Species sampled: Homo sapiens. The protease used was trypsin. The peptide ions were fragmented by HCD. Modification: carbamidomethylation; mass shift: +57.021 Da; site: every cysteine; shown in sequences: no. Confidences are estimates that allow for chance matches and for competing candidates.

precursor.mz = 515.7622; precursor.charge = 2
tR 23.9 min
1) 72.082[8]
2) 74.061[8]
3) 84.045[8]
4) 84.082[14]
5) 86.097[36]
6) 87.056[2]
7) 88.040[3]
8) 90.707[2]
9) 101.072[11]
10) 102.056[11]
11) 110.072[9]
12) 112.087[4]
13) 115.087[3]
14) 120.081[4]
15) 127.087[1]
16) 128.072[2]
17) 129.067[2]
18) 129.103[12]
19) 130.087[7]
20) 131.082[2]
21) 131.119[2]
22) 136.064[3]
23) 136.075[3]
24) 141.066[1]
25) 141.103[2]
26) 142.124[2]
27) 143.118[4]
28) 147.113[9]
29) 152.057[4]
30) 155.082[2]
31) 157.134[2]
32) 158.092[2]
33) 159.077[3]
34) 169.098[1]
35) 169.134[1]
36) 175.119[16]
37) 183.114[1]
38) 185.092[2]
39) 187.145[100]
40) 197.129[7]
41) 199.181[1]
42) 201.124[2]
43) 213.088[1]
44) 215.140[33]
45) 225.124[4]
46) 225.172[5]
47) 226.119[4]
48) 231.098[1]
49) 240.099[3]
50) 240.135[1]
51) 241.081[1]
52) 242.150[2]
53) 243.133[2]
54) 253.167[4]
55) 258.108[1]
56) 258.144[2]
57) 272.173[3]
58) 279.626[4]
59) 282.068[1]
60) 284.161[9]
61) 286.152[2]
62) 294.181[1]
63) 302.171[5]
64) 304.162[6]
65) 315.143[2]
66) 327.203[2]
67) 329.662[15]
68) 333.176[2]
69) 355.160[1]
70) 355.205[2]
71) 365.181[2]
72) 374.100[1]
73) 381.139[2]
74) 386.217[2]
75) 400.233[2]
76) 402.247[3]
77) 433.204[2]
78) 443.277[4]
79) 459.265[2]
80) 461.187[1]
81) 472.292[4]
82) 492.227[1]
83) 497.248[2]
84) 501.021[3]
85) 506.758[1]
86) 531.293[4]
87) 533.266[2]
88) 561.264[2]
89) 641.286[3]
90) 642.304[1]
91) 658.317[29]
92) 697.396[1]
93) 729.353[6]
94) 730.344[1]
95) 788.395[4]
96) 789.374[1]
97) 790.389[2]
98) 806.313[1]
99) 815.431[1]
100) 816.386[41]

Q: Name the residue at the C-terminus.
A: R = arginine.

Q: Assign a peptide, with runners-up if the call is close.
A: TLSAPQEER (0.99)

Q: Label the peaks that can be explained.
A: a(1) = 74.061, E-H2O immonium = 84.045, L/I immonium = 86.097, Q immonium = 101.072, E immonium = 102.056, R-NH3 immonium = 112.087, int(SA-CO) = 131.082, int(SA-H2O) = 141.066, int(AP-CO) = 141.103, y(1)-NH3 = 158.092, int(SA) = 159.077, int(AP) = 169.098, y(1) = 175.119, int(LS-H2O) = 183.114, a(2) = 187.145, b(2)-H2O = 197.129, int(LS) = 201.124, b(2) = 215.140, int(PQ) = 226.119, int(QE-H2O) = 240.099, int(QE) = 258.108, b(3)-H2O = 284.161, y(2)-H2O = 286.152, b(3) = 302.171, y(2) = 304.162, y(5)++ = 329.662, int(PQE) = 355.160, y(6)++ = 365.181, y(3) = 433.204, parent-H2O++ = 506.758, y(4) = 561.264, y(5)-NH3 = 641.286, y(5) = 658.317, y(6) = 729.353, y(7) = 816.386

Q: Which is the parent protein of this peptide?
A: Protein PRRC2C (PRRC2C, Q9Y520), residues 903 to 911.

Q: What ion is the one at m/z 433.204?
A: The ion at m/z 433.204 is y(3), corresponding to the last 3 residues (EER), charge 1+.

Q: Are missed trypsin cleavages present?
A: No missed cleavages.